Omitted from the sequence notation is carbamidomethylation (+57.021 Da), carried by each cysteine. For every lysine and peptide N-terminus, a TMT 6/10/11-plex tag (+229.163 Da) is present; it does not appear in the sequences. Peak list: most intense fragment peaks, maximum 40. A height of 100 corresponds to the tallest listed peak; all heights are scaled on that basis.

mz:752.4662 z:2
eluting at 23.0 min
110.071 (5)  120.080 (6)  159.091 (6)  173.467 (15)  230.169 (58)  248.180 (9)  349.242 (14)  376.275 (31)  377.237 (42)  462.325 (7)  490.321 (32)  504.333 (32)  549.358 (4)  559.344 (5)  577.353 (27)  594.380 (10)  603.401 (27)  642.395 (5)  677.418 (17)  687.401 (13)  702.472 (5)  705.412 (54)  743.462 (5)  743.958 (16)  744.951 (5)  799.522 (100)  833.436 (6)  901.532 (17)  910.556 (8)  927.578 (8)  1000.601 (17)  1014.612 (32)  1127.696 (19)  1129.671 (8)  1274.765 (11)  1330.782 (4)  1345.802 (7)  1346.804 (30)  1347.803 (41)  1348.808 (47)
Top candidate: FLSQPVVQK
Confidence: almost certain
Not ruled out: n/a
Precursor mass error: -3.2 ppm
Bond coverage: 8 of 8
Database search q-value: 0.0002
Protein: Calcium channel YVC1-like C-terminal transmembrane domain-containing protein (CTHT_0036450, G0S7D3)
Observed mass: 1502.918 Da
Order taken from the database: none
Matched peaks: 376.275 is y1+; 504.333 is y2+; 603.401 is y3+; 702.472 is y4+; 799.522 is y5+; 927.578 is y6+; 1014.612 is y7+; 1127.696 is y8+; 377.237 is b1+; 490.321 is b2+; 577.353 is b3+; 705.412 is b4+; 901.532 is b6+; 1000.601 is b7+; 910.556 is y6-NH3+; 559.344 is b3-H2O+; 687.401 is b4-H2O+; 349.242 is a1+; 462.325 is a2+; 549.358 is a3+; 677.418 is a4+; 743.462 is precursor-H2O++; 743.958 is precursor-NH3++; 120.080 is imm(F); 230.169 is tag ion

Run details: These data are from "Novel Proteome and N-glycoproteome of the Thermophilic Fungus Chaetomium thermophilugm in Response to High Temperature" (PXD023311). Sample origin: Thermochaetoides thermophila. The sample: strain: CGMCC 3.17990; material: mycelium; medium: CCM medium; time: 3 days growth; temperature: 30, 50 and 55 °C mixed in one TMT set; fraction: 10. Proteins were subjected to digestion with trypsin. Tandem mass spectra were obtained on Q Exactive Plus by means of HCD fragmentation.